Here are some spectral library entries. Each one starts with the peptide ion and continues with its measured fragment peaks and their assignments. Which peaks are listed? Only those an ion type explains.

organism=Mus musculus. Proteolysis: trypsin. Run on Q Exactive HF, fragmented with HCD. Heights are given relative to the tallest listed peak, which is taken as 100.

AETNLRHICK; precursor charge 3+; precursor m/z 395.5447
m/z 102.055 I 50 "imm E"
m/z 110.072 I 35 "imm H"
m/z 112.087 I 15 "imm R-NH3"
m/z 129.102 I 82 "y1-H2O+"
m/z 129.112 I 7 "imm R"
m/z 130.086 I 48 "y1-NH3+"
m/z 147.113 I 56 "y1+"
m/z 173.092 I 100 "a2+"
m/z 201.087 I 37 "b2+"
m/z 232.112 I 11 "y2-H2O+"
m/z 250.122 I 62 "y2+"
m/z 363.208 I 11 "y3+"
m/z 385.229 I 7 "y6++"
m/z 483.769 I 12 "y8-H2O++"
m/z 484.256 I 23 "y8-NH3++"
m/z 485.283 I 13 "int TNLR"
m/z 492.773 I 82 "y8++"
m/z 500.257 I 9 "y4+"
m/z 548.287 I 27 "y9-H2O++"
m/z 557.294 I 39 "y9++"
m/z 656.371 I 7 "y5+"
m/z 883.505 I 8 "y7+"
Match probability: 0.99

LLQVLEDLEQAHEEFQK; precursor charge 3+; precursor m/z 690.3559
m/z 101.071 I 48 "imm Q"
m/z 102.055 I 15 "imm E"
m/z 110.072 I 31 "imm H"
m/z 120.081 I 21 "imm F"
m/z 129.102 I 41 "y1-H2O+"
m/z 130.087 I 21 "y1-NH3+"
m/z 147.113 I 38 "y1+"
m/z 185.165 I 23 "int VL-CO"
m/z 199.180 I 100 "a2+"
m/z 200.139 I 29 "int QV-CO"
m/z 201.124 I 13 "int DL-CO"
m/z 213.160 I 18 "int VL"
m/z 215.139 I 18 "int LE-CO"
m/z 227.175 I 43 "b2+"
m/z 228.134 I 22 "int QV"
m/z 229.118 I 8 "int DL"
m/z 242.150 I 23 "int LQ"
m/z 243.133 I 15 "int LE"
m/z 245.077 I 8 "int ED"
m/z 257.159 I 8 "y2-H2O+"
m/z 258.146 I 14 "y2-NH3+"
m/z 275.171 I 10 "y2+"
m/z 341.219 I 15 "int LQV"
m/z 355.234 I 48 "b3+"
m/z 358.160 I 27 "int LED"
m/z 422.238 I 15 "y3+"
m/z 454.303 I 12 "b4+"
m/z 457.230 I 8 "int VLED"
m/z 551.284 I 11 "y4+"
m/z 573.272 I 6 "y9++"
m/z 629.810 I 18 "y10++"
m/z 678.810 I 6 "y11-NH3++"
m/z 680.327 I 16 "y5+"
m/z 687.318 I 34 "y11++"
m/z 742.840 I 12 "y12-H2O++"
m/z 743.334 I 17 "y12-NH3++"
m/z 751.841 I 41 "y12++"
m/z 799.392 I 7 "y13-H2O++"
m/z 808.385 I 51 "y13++"
m/z 817.383 I 33 "y6+"
m/z 857.915 I 22 "y14++"
m/z 888.410 I 24 "y7+"
m/z 889.430 I 12 "b15-NH3++"
m/z 912.941 I 13 "y15-H2O++"
m/z 913.439 I 30 "y15-NH3++"
m/z 998.477 I 5 "y8-H2O+"
m/z 999.453 I 12 "y8-NH3+"
m/z 1016.474 I 18 "y8+"
m/z 1145.525 I 20 "y9+"
m/z 1258.605 I 11 "y10+"
m/z 1373.629 I 12 "y11+"
m/z 1502.678 I 12 "y12+"
Match probability: 0.99

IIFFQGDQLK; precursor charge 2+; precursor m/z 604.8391
m/z 101.071 I 12 "imm Q"
m/z 120.081 I 100 "imm F"
m/z 129.102 I 51 "y1-H2O+"
m/z 130.086 I 35 "y1-NH3+"
m/z 147.113 I 46 "y1+"
m/z 199.180 I 97 "a2+"
m/z 227.175 I 45 "b2+"
m/z 260.197 I 8 "y2+"
m/z 301.115 I 8 "int QGD"
m/z 560.301 I 30 "y5+"
m/z 670.351 I 9 "y6-H2O+"
m/z 671.336 I 19 "y6-NH3+"
m/z 688.365 I 29 "y6+"
m/z 804.392 I 17 "b7-NH3+"
m/z 835.428 I 39 "y7+"
m/z 982.499 I 66 "y8+"
Match probability: 0.99

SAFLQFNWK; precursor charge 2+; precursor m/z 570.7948
m/z 101.071 I 10 "imm Q"
m/z 120.081 I 100 "imm F"
m/z 129.103 I 12 "y1-H2O+"
m/z 130.086 I 9 "y1-NH3+"
m/z 131.082 I 23 "a2+"
m/z 131.091 I 2 "y1-NH3+ 13C"
m/z 147.113 I 15 "y1+"
m/z 159.077 I 16 "b2+"
m/z 159.092 I 6 "imm W"
m/z 288.134 I 2 "b3-H2O+"
m/z 306.145 I 18 "b3+"
m/z 333.192 I 11 "y2+"
m/z 389.218 I 9 "int FLQ"
m/z 418.222 I 2 "y6++"
m/z 447.235 I 9 "y3+"
m/z 594.303 I 21 "y4+"
m/z 705.333 I 14 "y5-NH3+"
m/z 722.360 I 25 "y5+"
m/z 835.443 I 20 "y6+"
Match probability: 0.99